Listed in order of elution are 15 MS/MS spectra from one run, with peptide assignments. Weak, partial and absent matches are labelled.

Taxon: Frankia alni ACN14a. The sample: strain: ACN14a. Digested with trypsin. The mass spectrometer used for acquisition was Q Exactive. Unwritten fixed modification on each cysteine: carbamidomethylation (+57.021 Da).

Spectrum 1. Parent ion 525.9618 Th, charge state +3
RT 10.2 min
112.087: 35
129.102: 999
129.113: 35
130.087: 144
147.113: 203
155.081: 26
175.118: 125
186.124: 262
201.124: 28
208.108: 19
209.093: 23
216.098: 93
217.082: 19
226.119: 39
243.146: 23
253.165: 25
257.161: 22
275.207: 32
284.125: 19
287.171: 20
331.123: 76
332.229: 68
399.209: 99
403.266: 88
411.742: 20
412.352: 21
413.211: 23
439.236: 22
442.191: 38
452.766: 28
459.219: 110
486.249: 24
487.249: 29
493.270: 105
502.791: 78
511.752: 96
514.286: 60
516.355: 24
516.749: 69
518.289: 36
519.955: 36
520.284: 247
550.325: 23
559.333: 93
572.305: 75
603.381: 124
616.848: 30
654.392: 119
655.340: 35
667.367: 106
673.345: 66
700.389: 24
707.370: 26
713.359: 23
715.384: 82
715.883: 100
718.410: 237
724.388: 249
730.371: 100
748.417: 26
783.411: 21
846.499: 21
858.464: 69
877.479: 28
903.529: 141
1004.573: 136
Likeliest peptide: no confident match

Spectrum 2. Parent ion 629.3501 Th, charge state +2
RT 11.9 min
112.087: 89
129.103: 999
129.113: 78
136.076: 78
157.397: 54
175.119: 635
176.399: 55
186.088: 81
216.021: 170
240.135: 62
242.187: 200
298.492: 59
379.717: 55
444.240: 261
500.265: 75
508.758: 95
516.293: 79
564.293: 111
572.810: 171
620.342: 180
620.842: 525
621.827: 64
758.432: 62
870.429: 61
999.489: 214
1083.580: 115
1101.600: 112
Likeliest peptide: IKEELENARR (0.95)
Mods: none | Calculated mass: 1256.6837 Da | Error: +1.5 ppm | Backbone bonds with an ion: 6 of 9
Identified fragments: 175.119 y1 | 620.842 prec-NH3^2+ | 444.240 y7^2+ | 999.489 y8-NH3 | 242.187 b2 | 620.342 prec-H2O^2+ | 572.810 y9^2+ | 1083.580 b9 | 564.293 y9-NH3^2+ | 508.758 y8^2+ | 112.087 immonium R-NH3 | 186.088 internal NA | 516.293 y4 | 129.113 immonium R | 500.265 b4 | 758.432 y6 | 870.429 y7-NH3 | 379.717 y6^2+

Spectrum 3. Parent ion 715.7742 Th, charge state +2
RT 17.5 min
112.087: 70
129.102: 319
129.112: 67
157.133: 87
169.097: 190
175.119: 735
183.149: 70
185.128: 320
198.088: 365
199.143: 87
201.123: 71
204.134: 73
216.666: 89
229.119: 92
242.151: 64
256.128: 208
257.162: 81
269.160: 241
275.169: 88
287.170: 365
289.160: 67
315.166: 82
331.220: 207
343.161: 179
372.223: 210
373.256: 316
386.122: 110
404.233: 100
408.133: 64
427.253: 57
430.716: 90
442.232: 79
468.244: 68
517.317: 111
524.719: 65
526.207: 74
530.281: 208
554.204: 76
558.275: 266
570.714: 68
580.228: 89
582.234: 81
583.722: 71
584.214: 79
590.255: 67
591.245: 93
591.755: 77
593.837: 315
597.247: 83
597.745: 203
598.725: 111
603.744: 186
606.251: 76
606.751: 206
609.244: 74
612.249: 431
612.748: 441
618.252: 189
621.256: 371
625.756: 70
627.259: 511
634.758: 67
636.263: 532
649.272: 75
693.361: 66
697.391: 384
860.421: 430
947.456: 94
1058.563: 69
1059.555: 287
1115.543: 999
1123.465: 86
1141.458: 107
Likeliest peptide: no confident match

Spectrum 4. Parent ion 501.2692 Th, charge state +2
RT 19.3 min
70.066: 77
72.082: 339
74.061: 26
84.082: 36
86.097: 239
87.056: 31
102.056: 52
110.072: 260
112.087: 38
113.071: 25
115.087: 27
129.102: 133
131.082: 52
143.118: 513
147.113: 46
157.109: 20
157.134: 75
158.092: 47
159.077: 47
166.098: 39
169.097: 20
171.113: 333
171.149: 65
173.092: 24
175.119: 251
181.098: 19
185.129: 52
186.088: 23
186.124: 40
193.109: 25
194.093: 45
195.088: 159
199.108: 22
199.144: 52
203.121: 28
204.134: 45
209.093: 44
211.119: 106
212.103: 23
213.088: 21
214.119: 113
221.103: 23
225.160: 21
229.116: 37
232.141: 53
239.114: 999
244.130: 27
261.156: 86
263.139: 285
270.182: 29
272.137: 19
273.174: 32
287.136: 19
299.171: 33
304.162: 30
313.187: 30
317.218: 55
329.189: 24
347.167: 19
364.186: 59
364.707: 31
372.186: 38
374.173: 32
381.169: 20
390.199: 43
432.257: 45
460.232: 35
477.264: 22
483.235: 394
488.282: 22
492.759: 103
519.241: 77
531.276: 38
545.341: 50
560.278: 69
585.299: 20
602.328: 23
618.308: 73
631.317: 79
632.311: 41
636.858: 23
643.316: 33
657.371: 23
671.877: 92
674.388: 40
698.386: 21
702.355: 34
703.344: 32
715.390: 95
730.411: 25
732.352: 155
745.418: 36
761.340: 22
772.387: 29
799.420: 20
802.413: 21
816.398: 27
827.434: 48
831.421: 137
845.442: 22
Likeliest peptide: RDLEAIER (0.65)
Identified fragments: 175.119 y1 | 86.097 immonium L/I | 492.759 prec-NH3^2+ | 102.056 immonium E | 827.434 b7 | 158.092 y1-NH3 | 112.087 immonium R-NH3 | 304.162 y2 | 730.411 y6 | 488.282 y4 | 845.442 y7 | 698.386 b6 | 157.109 y1-H2O | 585.299 b5 | 287.136 y2-NH3 | 272.137 b2

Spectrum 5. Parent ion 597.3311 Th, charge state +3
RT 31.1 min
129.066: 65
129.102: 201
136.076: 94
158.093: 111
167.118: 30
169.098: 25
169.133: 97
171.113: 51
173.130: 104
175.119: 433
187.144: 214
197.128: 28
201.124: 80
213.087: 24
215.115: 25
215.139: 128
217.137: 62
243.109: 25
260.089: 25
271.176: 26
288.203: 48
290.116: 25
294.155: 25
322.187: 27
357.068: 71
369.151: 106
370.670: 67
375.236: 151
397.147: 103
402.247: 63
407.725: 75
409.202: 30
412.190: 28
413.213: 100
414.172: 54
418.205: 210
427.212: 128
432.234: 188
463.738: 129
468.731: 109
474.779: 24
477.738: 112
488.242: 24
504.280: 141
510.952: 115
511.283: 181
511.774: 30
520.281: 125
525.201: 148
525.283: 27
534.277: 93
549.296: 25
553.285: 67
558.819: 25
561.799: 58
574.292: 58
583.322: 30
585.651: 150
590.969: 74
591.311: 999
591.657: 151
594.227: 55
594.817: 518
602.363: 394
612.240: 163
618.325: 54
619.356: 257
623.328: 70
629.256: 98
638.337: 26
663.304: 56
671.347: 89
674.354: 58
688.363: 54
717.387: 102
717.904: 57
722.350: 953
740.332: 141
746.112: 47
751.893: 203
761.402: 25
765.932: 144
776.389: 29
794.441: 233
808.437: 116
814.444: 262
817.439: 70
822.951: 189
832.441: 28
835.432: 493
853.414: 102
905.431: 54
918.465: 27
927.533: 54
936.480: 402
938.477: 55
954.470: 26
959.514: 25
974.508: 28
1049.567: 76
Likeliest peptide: unassigned

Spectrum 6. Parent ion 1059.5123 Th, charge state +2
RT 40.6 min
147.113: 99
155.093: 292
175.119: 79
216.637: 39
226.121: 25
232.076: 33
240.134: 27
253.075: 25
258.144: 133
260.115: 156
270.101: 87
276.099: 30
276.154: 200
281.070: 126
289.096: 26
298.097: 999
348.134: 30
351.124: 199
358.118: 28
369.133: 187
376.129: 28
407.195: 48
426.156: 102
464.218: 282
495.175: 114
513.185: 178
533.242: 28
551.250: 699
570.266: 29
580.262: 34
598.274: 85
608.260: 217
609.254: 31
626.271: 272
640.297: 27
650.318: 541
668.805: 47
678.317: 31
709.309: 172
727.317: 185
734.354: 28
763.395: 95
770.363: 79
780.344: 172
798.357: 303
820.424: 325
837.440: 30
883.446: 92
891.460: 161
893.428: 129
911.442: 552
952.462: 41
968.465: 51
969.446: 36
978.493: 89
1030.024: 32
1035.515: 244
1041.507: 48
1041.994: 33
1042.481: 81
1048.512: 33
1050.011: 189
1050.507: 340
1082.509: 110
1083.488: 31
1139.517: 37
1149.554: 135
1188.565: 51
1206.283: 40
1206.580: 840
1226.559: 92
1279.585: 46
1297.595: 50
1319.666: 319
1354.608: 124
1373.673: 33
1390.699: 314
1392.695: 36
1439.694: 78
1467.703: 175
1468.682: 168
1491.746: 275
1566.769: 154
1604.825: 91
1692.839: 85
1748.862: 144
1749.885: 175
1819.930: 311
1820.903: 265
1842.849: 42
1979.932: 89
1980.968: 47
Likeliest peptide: HCAGSLTAIGNGSAGIVSGMEK selected as M+1 (0.90)
Mods: only the fixed ones | Calculated mass: 2116.0041 Da | Backbone bonds with an ion: 21 of 21
Identified fragments: 298.097 b2 | 1206.580 y13 | 551.250 y5 | 911.442 b9 | 650.318 y6 | 1050.507 prec-NH3^2+ | 820.424 y8 | 1319.666 y14 | 1390.699 y15 | 1819.930 y20 | 798.357 b8 | 464.218 y4 | 1491.746 y16 | 626.271 b6 | 1035.515 y11 | 608.260 b6-H2O | 276.154 y2 | 351.124 b3-H2O | 1050.011 prec-H2O^2+ | 369.133 b3 | 727.317 b7 | 513.185 b5 | 1467.703 b16 | 709.309 b7-H2O | 780.344 b8-H2O | 891.460 y9 | 1566.769 b17 | 1149.554 y12 | 258.144 y2-H2O | 893.428 b9-H2O | 1354.608 b15 | 495.175 b5-H2O | 1082.509 b11 | 426.156 b4 | 147.113 y1 | 763.395 y7 | 1226.559 b13 | 883.446 a9 | 1604.825 y17 | 1979.932 y21 | 978.493 y10 | 270.101 a2 | 598.274 a6 | 770.363 a8 | 968.465 b10 | 1188.565 y13-H2O | 1297.595 b14 | 407.195 y3 | 668.805 b15-H2O^2+ | 1279.585 b14-H2O | 1139.517 b12 | 1373.673 y15-NH3 | 232.076 internal CA | 276.099 internal SGM | 570.266 b12^2+ | 734.354 b16^2+ | 533.242 y5-H2O | 376.129 internal CAGS | 640.297 b14-H2O^2+ | 289.096 internal CAG

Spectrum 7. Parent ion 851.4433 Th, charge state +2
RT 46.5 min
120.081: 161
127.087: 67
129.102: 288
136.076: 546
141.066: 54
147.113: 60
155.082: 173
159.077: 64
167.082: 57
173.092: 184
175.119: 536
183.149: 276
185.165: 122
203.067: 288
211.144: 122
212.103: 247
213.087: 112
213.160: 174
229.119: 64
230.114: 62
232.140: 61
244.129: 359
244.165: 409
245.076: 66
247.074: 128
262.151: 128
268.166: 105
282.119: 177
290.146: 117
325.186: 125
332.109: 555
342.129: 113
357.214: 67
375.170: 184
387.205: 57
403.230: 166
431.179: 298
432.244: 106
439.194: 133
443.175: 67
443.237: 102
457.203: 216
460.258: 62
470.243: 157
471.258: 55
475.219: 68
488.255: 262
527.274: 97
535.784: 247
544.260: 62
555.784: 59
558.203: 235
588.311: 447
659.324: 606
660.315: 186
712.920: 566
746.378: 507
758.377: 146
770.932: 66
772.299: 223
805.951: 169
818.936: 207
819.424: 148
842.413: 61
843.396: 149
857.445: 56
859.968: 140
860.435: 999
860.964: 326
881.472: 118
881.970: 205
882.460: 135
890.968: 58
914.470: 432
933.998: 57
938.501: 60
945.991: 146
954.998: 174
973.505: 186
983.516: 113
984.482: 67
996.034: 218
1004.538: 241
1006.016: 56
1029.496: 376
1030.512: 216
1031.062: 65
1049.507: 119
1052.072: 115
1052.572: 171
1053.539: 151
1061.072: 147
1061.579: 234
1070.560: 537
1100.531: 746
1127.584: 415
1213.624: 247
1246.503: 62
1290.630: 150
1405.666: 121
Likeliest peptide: unassigned

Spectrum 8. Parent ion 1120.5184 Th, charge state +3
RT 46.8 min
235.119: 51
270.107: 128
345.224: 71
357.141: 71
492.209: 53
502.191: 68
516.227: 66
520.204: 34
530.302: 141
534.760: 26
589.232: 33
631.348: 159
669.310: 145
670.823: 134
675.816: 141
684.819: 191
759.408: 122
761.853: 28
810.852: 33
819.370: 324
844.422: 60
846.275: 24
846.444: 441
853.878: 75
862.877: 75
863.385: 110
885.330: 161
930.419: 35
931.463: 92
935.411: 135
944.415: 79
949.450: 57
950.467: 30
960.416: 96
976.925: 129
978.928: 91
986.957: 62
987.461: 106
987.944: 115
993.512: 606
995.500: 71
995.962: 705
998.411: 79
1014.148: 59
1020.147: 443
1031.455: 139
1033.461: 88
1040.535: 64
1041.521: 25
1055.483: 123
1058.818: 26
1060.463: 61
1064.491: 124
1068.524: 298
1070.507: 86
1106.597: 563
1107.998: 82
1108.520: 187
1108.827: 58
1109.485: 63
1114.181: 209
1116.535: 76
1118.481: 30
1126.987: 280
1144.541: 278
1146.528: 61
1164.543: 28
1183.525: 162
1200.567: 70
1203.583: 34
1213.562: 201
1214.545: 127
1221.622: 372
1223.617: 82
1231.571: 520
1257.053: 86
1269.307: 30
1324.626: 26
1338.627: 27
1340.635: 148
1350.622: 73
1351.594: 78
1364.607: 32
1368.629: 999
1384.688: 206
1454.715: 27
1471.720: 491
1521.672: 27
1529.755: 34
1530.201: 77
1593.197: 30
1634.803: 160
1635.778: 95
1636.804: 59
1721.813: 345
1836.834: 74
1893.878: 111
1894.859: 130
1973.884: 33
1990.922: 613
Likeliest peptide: unassigned

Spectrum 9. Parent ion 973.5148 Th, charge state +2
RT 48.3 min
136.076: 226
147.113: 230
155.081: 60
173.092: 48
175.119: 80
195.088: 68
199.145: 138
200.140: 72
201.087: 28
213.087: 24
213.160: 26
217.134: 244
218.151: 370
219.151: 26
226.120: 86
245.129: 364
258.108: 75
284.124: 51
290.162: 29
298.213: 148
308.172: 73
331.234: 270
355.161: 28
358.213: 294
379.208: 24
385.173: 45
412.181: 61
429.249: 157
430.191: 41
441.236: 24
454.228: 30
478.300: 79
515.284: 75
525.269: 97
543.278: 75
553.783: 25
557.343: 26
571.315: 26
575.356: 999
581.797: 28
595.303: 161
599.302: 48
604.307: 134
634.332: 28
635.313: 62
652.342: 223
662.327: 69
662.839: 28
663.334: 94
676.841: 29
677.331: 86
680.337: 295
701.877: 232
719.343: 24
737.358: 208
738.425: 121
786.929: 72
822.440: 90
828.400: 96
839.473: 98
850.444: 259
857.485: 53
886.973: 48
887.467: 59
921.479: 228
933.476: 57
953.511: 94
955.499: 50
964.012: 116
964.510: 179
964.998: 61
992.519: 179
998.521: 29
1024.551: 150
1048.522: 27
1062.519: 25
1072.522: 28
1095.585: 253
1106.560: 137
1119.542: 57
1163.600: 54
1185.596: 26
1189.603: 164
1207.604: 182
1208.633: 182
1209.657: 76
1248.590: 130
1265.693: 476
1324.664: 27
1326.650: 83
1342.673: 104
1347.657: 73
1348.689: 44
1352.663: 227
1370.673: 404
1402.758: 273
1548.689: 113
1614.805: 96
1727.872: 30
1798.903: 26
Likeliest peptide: not identified

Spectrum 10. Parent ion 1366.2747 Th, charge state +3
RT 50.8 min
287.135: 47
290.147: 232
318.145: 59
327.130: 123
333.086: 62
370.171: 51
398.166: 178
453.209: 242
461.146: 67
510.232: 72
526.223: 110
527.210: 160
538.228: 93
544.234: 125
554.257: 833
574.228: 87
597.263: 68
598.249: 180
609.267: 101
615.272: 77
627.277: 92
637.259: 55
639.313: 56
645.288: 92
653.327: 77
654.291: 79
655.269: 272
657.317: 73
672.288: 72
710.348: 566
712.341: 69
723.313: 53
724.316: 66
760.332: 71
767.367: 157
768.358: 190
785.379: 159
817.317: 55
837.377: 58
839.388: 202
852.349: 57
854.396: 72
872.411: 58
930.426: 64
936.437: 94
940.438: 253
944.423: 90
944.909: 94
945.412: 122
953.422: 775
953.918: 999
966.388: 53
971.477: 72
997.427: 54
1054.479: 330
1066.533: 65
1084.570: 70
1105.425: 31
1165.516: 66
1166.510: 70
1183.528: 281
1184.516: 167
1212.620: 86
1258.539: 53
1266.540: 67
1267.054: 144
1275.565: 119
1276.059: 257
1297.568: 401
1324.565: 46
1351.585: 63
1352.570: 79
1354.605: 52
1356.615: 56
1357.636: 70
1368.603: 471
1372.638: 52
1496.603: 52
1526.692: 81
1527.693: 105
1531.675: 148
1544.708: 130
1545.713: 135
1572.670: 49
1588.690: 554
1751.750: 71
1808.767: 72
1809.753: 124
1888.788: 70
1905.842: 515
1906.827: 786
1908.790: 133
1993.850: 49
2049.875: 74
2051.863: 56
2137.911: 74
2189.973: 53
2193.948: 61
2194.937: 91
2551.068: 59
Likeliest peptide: unknown

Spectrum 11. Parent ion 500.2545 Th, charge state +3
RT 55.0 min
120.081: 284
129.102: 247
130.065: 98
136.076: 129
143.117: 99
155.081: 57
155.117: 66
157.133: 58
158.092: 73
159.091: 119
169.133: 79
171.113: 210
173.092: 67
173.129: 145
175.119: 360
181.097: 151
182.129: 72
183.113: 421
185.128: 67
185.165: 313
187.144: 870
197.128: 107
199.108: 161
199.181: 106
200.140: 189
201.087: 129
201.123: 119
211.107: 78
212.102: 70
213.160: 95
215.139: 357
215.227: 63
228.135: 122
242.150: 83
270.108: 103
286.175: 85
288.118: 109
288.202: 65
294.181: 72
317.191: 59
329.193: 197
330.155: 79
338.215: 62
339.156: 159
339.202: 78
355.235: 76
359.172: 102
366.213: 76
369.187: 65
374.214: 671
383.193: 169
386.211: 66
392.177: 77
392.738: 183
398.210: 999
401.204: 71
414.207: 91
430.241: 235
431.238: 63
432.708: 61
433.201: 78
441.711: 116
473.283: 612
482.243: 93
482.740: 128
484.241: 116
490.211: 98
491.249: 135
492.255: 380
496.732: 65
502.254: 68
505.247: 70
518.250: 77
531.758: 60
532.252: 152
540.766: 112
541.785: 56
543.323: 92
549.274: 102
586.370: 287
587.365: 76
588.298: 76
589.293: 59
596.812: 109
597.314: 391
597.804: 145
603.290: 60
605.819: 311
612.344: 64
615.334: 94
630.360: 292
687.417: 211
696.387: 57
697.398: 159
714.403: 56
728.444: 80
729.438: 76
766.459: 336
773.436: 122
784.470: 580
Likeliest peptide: none found

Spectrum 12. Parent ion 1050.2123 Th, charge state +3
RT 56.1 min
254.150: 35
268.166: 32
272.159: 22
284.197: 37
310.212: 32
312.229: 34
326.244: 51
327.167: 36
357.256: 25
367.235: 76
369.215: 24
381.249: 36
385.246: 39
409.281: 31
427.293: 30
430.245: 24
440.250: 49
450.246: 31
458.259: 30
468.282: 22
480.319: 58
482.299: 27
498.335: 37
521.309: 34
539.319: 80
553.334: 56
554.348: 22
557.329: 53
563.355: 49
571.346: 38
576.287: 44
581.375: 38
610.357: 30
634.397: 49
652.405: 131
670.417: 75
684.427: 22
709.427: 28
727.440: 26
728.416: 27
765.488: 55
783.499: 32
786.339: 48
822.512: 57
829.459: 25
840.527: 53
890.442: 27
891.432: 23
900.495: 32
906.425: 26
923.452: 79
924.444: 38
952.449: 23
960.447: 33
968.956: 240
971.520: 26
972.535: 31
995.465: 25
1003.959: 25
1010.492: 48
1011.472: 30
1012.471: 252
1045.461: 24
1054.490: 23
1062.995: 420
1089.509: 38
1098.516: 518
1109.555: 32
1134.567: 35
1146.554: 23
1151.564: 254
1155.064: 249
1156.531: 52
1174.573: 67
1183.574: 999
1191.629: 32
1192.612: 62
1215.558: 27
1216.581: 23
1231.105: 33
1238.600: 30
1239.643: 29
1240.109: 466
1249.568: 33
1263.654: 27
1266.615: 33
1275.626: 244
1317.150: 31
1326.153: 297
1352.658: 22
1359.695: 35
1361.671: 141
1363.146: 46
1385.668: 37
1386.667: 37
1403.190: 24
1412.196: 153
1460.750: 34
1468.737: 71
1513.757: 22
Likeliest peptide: unidentified

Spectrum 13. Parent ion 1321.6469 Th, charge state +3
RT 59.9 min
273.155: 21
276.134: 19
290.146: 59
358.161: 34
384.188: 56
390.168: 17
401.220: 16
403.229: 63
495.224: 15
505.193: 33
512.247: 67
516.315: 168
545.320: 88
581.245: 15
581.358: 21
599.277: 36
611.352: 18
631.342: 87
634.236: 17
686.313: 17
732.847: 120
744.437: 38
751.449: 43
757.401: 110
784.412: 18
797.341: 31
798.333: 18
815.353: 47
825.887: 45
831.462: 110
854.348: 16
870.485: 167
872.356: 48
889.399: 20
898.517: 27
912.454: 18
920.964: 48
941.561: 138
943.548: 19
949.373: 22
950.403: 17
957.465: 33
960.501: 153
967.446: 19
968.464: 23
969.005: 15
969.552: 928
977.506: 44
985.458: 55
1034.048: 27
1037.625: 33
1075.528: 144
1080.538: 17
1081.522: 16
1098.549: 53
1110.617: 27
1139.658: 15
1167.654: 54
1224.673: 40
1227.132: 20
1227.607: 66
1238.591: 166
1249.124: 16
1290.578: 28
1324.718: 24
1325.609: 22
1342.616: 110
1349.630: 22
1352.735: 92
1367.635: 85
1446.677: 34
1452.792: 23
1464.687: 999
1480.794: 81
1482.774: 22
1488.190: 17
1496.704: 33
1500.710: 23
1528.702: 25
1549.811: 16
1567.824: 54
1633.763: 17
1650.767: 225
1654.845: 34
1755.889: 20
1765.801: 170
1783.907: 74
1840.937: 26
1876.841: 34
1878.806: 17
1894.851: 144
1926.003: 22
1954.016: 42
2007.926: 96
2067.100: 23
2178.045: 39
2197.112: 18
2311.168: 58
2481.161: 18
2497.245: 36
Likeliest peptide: no peptide assigned

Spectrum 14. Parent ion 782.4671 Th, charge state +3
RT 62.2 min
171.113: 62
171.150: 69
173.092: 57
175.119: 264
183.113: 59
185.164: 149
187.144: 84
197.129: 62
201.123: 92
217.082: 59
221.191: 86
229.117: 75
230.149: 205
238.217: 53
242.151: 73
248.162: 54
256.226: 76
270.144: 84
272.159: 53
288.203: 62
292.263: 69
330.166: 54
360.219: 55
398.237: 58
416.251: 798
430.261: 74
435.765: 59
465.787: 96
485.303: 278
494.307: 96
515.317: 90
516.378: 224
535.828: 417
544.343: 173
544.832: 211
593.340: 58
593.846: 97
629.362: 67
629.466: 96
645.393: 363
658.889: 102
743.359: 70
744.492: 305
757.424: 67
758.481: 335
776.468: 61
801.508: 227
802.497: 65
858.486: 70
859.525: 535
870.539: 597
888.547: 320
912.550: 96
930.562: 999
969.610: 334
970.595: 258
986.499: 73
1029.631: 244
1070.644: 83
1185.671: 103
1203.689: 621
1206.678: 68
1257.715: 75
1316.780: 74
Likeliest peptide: no confident match

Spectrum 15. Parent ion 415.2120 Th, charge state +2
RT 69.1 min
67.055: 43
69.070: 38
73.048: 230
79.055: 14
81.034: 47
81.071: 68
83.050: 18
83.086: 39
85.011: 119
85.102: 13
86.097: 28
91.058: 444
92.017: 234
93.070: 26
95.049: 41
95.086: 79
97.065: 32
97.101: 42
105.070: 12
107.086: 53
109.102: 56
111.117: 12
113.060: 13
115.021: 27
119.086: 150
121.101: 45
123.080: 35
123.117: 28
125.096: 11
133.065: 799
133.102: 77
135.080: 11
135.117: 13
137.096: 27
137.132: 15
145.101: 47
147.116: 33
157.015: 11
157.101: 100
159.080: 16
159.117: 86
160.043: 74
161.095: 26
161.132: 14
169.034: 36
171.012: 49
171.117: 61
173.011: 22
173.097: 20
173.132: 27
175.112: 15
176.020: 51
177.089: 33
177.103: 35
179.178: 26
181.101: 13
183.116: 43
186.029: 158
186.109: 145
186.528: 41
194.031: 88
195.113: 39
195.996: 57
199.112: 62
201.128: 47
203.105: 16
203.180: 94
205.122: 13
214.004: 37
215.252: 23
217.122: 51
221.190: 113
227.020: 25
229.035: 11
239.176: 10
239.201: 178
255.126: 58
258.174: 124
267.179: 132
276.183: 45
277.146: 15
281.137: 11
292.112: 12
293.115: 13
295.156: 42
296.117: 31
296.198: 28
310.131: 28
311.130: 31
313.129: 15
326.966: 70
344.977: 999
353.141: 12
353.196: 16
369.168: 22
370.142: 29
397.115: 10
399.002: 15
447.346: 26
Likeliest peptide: not identified